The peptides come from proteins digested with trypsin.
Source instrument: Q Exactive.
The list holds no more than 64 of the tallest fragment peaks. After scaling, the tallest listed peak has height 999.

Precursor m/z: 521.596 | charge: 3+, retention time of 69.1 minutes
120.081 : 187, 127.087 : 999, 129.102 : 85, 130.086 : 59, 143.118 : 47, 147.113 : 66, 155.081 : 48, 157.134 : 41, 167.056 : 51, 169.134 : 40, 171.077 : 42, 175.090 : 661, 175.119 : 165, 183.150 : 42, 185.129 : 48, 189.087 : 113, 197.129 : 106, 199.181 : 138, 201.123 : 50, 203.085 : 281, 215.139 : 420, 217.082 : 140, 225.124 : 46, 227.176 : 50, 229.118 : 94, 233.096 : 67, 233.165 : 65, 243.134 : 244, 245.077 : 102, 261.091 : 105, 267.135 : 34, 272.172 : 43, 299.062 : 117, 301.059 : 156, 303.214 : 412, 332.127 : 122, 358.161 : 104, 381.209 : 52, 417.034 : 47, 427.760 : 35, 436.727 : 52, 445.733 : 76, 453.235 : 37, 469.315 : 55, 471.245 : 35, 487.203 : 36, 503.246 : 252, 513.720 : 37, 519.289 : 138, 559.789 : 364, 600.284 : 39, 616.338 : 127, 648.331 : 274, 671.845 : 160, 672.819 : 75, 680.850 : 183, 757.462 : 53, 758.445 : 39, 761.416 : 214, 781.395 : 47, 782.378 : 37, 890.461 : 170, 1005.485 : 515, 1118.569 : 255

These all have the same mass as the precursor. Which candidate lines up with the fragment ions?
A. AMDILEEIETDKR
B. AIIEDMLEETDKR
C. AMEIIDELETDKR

C - AMEIIDELETDKR. Matched fragment ions of the b and y series: 10 for A, 7 for B and 15 for C.

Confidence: confident, 99%
What each peak is: 175.119 y1, 303.214 y2, 519.289 y4, 648.331 y5, 761.416 y6, 381.209 y6^2, 890.461 y7, 445.733 y7^2, 1005.485 y8, 503.246 y8^2, 1118.569 y9, 559.789 y9^2, 680.850 y11^2, 203.085 b2, 332.127 b3, 436.727 y7-18^2, 671.845 y11-18^2, 175.090 a2, 189.087 int TD-28, 199.181 int II-28, 201.123 int ID-28, 215.139 int EI-28, 217.082 int TD, 225.124 int EI-18, 227.176 int II, 229.118 int ID, 233.096 int ME-28, 243.134 int EI, 245.077 int DE, 261.091 int ME, 358.161 int IDE, 471.245 int EIID, 487.203 int DELE